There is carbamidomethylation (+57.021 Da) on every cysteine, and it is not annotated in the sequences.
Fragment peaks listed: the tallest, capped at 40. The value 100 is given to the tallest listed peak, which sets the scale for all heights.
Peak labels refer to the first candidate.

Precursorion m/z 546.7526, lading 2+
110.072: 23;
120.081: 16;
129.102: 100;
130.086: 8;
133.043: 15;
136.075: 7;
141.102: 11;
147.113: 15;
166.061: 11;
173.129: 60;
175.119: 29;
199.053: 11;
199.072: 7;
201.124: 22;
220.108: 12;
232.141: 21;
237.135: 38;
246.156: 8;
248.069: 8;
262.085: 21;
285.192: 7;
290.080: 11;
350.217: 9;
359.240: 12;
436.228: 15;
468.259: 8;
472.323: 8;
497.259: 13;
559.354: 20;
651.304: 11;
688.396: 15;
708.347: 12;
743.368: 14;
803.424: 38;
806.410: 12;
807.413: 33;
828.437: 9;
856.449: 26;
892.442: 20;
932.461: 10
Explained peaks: {"175.119": "y1 +R", "246.156": "y2 +A", "359.240": "y3 +L", "472.323": "y4 +L", "559.354": "y5 +S", "688.396": "y6 +E", "803.424": "y7 +D", "932.461": "y8 +E", "290.080": "b2 +CE", "133.043": "a1", "262.085": "a2"}
Leading candidate: CEDESLLAR - 99%
Modifications: only the fixed ones
Formula: C43H73N13O18S
Mass error: -1.0 ppm
Intensity explained: 25%
Source protein: Histone-lysine N-methyltransferase, H3 lysine-36 specific (Nsd1, O88491)
Species: Mus musculus
Observed mass: 1091.491 Da
Order taken from the database: none

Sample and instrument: Organism: Mus musculus. Sample conditions: strain: E14 mouse embryonic stem cells; material: cell lysate; genotype: stable expression of human PADI4; extract: cyclic peptide pull-down. The peptides come from proteins digested with trypsin. The instrument in this experiment was Q Exactive; ions were fragmented by HCD.